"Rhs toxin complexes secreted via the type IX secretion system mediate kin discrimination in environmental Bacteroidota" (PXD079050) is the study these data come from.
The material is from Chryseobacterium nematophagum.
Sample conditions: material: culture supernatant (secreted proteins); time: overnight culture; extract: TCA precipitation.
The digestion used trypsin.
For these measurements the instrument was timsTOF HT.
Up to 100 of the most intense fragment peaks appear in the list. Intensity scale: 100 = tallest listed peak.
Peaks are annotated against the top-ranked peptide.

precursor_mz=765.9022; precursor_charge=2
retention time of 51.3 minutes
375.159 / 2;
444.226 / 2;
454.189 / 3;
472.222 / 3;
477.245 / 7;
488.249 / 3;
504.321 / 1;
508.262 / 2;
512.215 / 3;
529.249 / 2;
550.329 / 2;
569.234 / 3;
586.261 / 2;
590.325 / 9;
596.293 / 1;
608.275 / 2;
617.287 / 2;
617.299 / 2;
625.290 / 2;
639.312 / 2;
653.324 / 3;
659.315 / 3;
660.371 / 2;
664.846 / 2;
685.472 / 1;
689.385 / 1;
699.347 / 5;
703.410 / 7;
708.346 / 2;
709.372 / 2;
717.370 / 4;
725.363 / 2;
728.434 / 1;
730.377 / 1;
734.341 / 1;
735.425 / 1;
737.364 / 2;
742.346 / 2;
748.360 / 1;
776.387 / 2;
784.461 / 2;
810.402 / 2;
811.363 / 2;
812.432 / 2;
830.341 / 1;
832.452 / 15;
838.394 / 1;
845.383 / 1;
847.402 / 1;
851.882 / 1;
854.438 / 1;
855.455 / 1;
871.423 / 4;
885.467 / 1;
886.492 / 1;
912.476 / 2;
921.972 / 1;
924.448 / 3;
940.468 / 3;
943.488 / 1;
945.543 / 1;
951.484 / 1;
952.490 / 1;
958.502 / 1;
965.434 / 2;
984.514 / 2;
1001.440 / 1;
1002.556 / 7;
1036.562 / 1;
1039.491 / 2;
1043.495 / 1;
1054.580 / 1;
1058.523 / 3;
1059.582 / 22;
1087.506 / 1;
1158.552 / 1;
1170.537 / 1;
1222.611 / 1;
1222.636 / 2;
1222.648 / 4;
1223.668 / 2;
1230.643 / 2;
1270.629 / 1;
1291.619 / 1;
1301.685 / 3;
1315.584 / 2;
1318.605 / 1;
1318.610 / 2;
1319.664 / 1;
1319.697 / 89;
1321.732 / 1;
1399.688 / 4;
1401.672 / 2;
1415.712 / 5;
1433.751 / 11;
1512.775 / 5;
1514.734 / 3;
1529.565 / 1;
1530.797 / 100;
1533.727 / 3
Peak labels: 444.23 = a4, 472.22 = b4, 477.25 = y4, 488.25 = int. PYGGL, 512.22 = b5-NH3, 529.25 = b5, 569.23 = b6-NH3, 586.26 = b6, 590.33 = y5, 617.30 = int. PYGGLE, 699.35 = b7, 703.41 = y6, 717.37 = y13 2+, 811.36 = b8-NH3, 832.45 = y7, 924.45 = b9-NH3, 945.54 = y8, 1002.56 = y9, 1036.56 = b10-H2O, 1059.58 = y10, 1222.65 = y11, 1301.69 = y12-H2O, 1319.70 = y12, 1415.71 = y13-H2O, 1433.75 = y13, 1530.80 = precursor
Candidate: PNPYGGLEILSNTR
Assignment confidence: 99%
Modified residues: none
Formula: C67H107N19O22
Monoisotopic mass: 1529.7838 Da
Mass error: +3.9 ppm
Neutral mass: 1529.790 Da
Stretches of unproven order: S11-R14